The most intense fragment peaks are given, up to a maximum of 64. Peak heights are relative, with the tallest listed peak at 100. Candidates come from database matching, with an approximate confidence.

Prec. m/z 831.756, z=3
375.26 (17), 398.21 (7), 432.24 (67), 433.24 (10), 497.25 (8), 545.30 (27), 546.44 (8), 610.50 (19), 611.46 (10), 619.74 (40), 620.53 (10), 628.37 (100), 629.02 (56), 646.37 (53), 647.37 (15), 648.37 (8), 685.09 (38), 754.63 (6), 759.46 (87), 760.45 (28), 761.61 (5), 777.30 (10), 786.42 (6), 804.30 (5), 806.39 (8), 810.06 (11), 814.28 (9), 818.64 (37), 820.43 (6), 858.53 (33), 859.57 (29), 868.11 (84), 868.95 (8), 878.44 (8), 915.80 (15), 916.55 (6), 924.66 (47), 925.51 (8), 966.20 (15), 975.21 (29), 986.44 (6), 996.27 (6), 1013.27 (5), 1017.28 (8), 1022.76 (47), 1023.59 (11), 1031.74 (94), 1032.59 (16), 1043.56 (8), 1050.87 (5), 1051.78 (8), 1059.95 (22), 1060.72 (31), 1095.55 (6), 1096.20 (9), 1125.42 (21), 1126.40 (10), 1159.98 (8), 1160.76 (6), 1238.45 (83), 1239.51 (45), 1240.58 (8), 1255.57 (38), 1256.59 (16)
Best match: SSSSIEKNYELPDGQVITIGAER (high, 99%)
Chemical formula: C106H173N29O40
Calculated mass: 2492.2395 Da
Cleavages seen: 11 of 22
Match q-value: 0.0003
Measured neutral mass: 2492.246 Da
Ions assigned:
375.26 17 y3
398.21 7 ?
432.24 67 y4
433.24 10 y4 iso1
497.25 8 ?
545.30 27 y5
546.44 8 y5 iso1
610.50 19 ?
611.46 10 ?
619.74 40 b11++
620.53 10 ?
628.37 100 y12++
629.02 56 ?
646.37 53 y6
647.37 15 y6 iso1
648.37 8 ?
685.09 38 y13++
754.63 6 b14++
759.46 87 y7
760.45 28 y7 iso1
761.61 5 ?
777.30 10 ?
786.42 6 ?
804.30 5 ?
806.39 8 ?
810.06 11 ?
814.28 9 ?
818.64 37 b15++
820.43 6 ?
858.53 33 y8
859.57 29 ?
868.11 84 b16++
868.95 8 ?
878.44 8 ?
915.80 15 ?
916.55 6 ?
924.66 47 b17++
925.51 8 ?
966.20 15 b18-H2O++
975.21 29 b18++
986.44 6 y9
996.27 6 ?
1013.27 5 ?
1017.28 8 ?
1022.76 47 b19-H2O++
1023.59 11 ?
1031.74 94 b19++
1032.59 16 ?
1043.56 8 y10
1050.87 5 ?
1051.78 8 ?
1059.95 22 b20++
1060.72 31 ?
1095.55 6 b21++
1096.20 9 ?
1125.42 21 b10
1126.40 10 b10 iso1
1159.98 8 ?
1160.76 6 ?
1238.45 83 ?
1239.51 45 ?
1240.58 8 ?
1255.57 38 y12
1256.59 16 y12 iso1

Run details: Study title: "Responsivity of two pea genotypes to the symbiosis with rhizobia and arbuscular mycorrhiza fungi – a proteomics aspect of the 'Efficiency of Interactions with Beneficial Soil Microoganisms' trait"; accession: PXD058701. Sample organism: Lathyrus oleraceus. Conditions of this sample: strain: k-3358 (low responsive); material: root; treatment: non-inoculated control; time: 4 weeks growth; medium: non-sterile soil. Enzyme: trypsin. The instrument was LTQ Orbitrap, and the fragmentation method was CID. Low-resolution MS/MS; allow 0.5 m/z on fragment masses.